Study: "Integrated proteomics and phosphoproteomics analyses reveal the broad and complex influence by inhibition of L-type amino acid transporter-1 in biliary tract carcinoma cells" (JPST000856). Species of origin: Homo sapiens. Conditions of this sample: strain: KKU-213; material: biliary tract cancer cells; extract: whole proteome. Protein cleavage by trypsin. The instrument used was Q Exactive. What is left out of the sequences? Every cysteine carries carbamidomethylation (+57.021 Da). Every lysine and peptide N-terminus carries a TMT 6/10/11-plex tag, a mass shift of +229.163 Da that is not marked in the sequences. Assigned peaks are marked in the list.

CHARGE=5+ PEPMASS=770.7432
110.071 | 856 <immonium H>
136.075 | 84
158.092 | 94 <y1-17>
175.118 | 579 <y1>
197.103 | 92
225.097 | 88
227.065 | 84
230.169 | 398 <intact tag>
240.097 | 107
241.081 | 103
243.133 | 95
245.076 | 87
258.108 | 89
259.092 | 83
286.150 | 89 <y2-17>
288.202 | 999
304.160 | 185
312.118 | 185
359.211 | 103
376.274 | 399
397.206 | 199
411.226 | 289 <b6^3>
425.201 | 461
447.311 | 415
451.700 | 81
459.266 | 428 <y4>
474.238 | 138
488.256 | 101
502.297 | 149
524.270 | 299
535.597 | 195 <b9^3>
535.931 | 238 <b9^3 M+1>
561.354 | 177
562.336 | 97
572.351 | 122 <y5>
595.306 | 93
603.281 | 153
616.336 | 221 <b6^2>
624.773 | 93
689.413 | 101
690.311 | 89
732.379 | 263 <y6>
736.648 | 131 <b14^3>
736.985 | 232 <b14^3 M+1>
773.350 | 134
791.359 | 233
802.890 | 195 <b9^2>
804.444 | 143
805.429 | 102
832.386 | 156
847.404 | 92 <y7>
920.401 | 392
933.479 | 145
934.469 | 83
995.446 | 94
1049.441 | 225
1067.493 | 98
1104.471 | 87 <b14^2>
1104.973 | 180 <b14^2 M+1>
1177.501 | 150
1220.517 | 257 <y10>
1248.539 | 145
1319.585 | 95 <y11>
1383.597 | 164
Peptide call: REDKEDEEDEEDDDVSHVDEEDCLGVQR (confidence 0.90)
PTMs: only the fixed ones | Formula: C148[13C]8H243N41[15N]2O68S | Mass error: -0.3 ppm | Cleavages seen: 10 of 27 | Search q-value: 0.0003 | Observed mass: 3848.680 Da | Order taken from the database: R1-D6, E7-D9, E10-D14, V15-H17, D19-E21, G25-Q27